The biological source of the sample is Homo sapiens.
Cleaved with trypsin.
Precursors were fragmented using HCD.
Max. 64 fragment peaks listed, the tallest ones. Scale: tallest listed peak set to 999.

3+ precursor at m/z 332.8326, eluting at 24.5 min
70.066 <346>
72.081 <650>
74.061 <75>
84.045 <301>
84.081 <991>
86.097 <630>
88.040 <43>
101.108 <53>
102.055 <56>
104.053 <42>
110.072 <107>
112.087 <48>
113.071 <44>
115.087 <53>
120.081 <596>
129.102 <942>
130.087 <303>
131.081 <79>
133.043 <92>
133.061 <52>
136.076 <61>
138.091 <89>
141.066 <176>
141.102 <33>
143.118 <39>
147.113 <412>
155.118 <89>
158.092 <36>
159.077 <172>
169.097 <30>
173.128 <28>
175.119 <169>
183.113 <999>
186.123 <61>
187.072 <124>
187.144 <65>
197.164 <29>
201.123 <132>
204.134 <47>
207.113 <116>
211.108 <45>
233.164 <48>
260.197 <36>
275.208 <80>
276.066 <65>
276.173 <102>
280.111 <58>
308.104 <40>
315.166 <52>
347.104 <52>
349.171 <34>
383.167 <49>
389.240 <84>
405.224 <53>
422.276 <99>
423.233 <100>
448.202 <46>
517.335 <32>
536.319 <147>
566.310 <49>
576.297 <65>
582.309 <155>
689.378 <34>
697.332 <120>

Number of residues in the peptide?
Its length is 8 residues.

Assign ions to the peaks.
ion	m/z
y1 +K	147.113
y1++	74.061
y2 +K	275.208
y3 +F	422.276
y4 +C[Carbamidomethyl]	582.309
y5 +D	697.332
y5++	349.171
y1-H2O	129.102
y1-NH3	130.087
b2-H2O	211.108
a1	102.055
a2	201.123
int. ADC[Carbamidomethyl]	347.104
V immonium	72.081
E-H2O immonium	84.045
K-NH3 immonium	84.081
D immonium	88.040
K immonium	101.108
F immonium	120.081
C(cam) immonium	133.043

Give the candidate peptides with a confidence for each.
EVADC[Carbamidomethyl]FKK - secure

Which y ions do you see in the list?
y1, y2, y3, y4 and y5.